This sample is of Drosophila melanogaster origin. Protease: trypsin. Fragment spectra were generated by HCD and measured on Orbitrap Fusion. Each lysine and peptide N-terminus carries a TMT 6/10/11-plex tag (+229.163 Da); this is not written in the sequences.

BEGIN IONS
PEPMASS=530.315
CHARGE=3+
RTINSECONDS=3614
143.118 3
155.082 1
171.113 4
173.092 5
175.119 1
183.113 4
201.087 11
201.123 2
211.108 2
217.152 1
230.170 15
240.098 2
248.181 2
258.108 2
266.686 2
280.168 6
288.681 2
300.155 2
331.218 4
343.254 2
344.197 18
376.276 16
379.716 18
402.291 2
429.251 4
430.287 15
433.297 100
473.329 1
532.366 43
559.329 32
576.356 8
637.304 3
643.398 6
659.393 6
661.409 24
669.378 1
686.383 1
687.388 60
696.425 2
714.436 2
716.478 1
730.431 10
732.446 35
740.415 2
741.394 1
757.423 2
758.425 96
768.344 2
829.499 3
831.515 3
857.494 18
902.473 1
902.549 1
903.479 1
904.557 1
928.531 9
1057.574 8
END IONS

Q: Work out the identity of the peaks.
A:
376.276  y_1
433.297  y_2
217.152  y_2^2
532.366  y_3
266.686  y_3^2
661.409  y_4
732.446  y_5
831.515  y_6
902.549  y_7
331.218  b_1
430.287  b_2
559.329  b_3
687.388  b_4
758.425  b_5
857.494  b_6
928.531  b_7
1057.574  b_8
643.398  y_4-H2O
714.436  y_5-H2O
669.378  b_4-H2O
740.415  b_5-H2O
741.394  b_5-NH3
402.291  a_2
659.393  a_4
730.431  a_5
829.499  a_6
143.118  internal AV-CO
171.113  internal AV
173.092  internal AE-CO
201.087  internal AE
240.098  internal EQ-H2O
258.108  internal EQ
300.155  internal VAE
230.170  intact tag

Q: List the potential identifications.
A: TVEQAVAEVGK, probability 99%

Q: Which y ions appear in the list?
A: y1, y2, y3, y4, y5, y6 and y7.

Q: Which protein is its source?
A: FI09233p (CG14778-RA, B3DN97), residues 163 to 173; the same sequence is also encoded elsewhere (other genes: 2).

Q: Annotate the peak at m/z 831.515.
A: Ion: y_6. m/z: 831.515. Corresponds to the last 6 residues (VAEVGK), charge 1+.